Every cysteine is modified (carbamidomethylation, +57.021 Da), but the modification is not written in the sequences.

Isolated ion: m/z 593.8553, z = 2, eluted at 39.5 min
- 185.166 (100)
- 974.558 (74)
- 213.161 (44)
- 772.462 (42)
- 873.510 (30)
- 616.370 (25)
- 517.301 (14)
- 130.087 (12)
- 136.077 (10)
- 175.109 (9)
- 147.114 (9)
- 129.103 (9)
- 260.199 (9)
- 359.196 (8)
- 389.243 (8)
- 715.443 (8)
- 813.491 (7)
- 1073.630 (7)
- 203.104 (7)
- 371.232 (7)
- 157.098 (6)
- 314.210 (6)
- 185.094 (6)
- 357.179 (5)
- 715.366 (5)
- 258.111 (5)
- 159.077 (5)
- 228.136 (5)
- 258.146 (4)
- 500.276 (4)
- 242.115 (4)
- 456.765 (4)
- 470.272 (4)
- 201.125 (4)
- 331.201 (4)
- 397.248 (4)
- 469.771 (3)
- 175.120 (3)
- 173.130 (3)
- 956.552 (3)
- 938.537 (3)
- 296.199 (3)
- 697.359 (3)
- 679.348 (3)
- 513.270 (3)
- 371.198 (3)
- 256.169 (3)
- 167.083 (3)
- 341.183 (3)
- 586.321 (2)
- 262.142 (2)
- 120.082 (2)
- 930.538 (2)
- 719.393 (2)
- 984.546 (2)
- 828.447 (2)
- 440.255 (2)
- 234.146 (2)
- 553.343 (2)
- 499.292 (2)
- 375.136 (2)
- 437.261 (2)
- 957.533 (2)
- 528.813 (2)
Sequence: LVTTGVVQELK - 99%
Monoisotopic mass: 1185.6969 Da | Explained intensity: 85% | Backbone bonds with an ion: 10 of 10 | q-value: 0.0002 | Species: Trichoplusia ni | Neutral mass: 1185.696 Da | Order not shown by the fragments: none
Ion assignments:
147.114 → y1
260.199 → y2
389.243 → y3
517.301 → y4
616.370 → y5
715.443 → y6
772.462 → y7
873.510 → y8
437.261 → y8++
974.558 → y9
1073.630 → y10
213.161 → b2
314.210 → b3
129.103 → y1-H2O
130.087 → y1-NH3
371.232 → y3-H2O
499.292 → y4-H2O
500.276 → y4-NH3
956.552 → y9-H2O
957.533 → y9-NH3
296.199 → b3-H2O
397.248 → b4-H2O
553.343 → b6-H2O
185.166 → a2
157.098 → int. GV
159.077 → int. TG
173.130 → int. VT-CO
175.109 → int. TT-CO
185.094 → int. TT-H2O
201.125 → int. VT
203.104 → int. TT
228.136 → int. VQ
256.169 → int. GVV
258.111 → int. QE
258.146 → int. TGV
357.179 → int. VQE
359.196 → int. VTTG
371.198 → int. QEL

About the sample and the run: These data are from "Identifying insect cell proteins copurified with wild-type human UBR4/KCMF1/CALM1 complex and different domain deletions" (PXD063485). Origin (species): Trichoplusia ni. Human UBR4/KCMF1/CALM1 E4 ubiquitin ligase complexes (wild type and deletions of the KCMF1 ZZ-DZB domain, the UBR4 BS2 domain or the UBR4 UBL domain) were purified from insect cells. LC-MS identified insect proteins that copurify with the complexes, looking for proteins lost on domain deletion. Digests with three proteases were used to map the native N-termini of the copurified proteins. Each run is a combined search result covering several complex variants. Sample conditions: strain: High Five cells; material: purified recombinant human UBR4/KCMF1/CALM1 complex with copurified insect proteins; extract: HisTrap affinity and size-exclusion purification. The peptides result from digestion with trypsin. Mass spectrometer: Orbitrap Exploris 480. Fragmentation method: HCD.